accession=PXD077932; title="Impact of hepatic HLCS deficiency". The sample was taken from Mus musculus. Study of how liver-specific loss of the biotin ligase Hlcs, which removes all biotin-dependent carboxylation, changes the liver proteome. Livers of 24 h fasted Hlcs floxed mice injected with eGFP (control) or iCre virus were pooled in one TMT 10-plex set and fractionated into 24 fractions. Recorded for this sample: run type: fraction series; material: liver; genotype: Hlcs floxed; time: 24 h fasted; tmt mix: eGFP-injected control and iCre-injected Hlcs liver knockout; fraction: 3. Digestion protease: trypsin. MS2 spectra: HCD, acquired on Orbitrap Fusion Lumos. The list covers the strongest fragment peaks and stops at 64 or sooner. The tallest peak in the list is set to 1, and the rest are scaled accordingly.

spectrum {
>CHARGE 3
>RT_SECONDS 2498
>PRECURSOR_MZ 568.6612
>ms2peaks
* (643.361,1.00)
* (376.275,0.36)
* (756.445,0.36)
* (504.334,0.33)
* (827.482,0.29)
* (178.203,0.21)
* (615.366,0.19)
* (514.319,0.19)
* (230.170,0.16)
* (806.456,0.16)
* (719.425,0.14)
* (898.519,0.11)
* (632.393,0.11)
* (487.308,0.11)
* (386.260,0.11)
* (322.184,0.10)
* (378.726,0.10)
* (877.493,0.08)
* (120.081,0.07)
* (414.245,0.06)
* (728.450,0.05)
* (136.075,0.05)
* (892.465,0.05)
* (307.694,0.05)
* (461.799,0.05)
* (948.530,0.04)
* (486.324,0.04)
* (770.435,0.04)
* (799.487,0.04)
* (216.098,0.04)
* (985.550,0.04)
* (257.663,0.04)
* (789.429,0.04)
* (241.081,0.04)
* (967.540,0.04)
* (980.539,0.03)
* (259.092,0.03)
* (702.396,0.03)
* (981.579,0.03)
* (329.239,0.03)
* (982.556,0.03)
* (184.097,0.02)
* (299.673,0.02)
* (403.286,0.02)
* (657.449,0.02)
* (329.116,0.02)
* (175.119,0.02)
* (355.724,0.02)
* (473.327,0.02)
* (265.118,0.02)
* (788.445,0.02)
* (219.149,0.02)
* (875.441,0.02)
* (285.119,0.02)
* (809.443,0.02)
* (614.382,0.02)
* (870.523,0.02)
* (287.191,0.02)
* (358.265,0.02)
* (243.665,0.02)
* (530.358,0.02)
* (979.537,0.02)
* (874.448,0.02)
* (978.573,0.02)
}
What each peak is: 216.098 -> int. SQ | 230.170 -> tag ion | 287.191 -> b1 | 358.265 -> a2 | 376.275 -> y1 | 386.260 -> b2 | 486.324 -> a3 | 487.308 -> y2-NH3 | 504.334 -> y2 | 514.319 -> b3 | 614.382 -> y3-H2O | 615.366 -> y3-NH3 | 632.393 -> y3 | 643.361 -> b4 | 702.396 -> y4-NH3 | 719.425 -> y4 | 728.450 -> a5 | 756.445 -> b5 | 788.445 -> y5-H2O | 789.429 -> y5-NH3 | 799.487 -> a6 | 806.456 -> y5 | 827.482 -> b6 | 870.523 -> a7 | 877.493 -> y6 | 898.519 -> b7 | 948.530 -> y7 | 967.540 -> b8-H2O | 985.550 -> b8
Rank 1: (+229.16)-GVQELAASSQQK(+229.16) - 99%
Chemical formula: C67[13C]8H128N18[15N]2O24 | Mass error: -0.1 ppm | Share of listed intensity explained: 75% | Cleavages seen: 11 of 11 | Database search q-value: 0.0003 | Protein match: Calcium-binding and coiled-coil domain-containing protein 1 (Calcoco1, Q8CGU1) | Location: 347-358 | Protein's organism: Mus musculus | Measured neutral mass: 1702.962 Da